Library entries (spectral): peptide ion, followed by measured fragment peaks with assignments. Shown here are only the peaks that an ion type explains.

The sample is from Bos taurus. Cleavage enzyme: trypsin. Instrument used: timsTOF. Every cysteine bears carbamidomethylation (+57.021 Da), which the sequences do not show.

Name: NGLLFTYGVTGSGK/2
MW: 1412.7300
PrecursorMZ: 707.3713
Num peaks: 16
285.153 26 b3
330.176 6 y4-H2O
348.186 5 y4
380.223 13 b4-H2O
398.233 22 b4
449.232 6 y5
469.202 5 FTYG internal
528.278 6 b5-NH3
605.322 32 y7
629.326 5 b6-NH3
698.865 6 precursor-NH3 2+
768.386 29 y8
869.432 48 y9
998.480 9 y10-H2O
1016.502 100 y10
1129.592 14 y11
Confidence: 99%

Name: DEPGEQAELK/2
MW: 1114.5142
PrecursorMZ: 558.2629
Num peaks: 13
260.196 3 y2
284.123 6 EPG internal
427.713 4 y8-NH3 2+
460.274 3 y4
483.221 8 PGEQA internal
549.258 3 precursor-H2O 2+
588.327 9 y5
612.261 18 PGEQAE internal
639.226 2 b6-NH3
717.382 5 y6
774.396 49 y7
853.438 3 y8-H2O
871.449 100 y8
Confidence: 99%

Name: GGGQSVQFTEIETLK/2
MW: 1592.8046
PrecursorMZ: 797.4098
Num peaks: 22
361.243 5 y3
387.161 12 b5
458.235 5 a6
468.215 11 b6-H2O
486.227 17 b6
490.285 13 y4
597.257 7 b7-NH3
603.367 8 y5
614.285 18 b7
702.868 6 y12-H2O 2+
732.413 19 y6
743.345 9 b8-H2O
833.461 46 y7
844.390 5 b9-H2O
845.365 5 b9-NH3
962.519 6 y8-H2O
980.525 51 y8
1091.563 27 y9-NH3
1108.584 100 y9
1207.645 17 y10
1294.675 19 y11
1593.808 21 precursor
Confidence: 99%

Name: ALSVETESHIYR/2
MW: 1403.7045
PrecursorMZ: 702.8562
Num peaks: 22
254.153 9 b3-H2O
272.156 10 b3
338.178 7 y2
447.166 6 ETES internal
500.264 5 b5
517.742 10 y8 2+
583.298 5 b6-H2O
588.321 27 y4
601.310 6 b6
601.792 6 y10-H2O 2+
657.341 6 y5-H2O
675.353 33 y5
730.351 5 b7
804.392 17 y6
887.435 9 y7-H2O
905.442 81 y7
936.437 4 b9-H2O
954.443 4 b9
1034.484 100 y8
1133.552 30 y9
1220.583 83 y10
1404.704 57 precursor
Confidence: 99%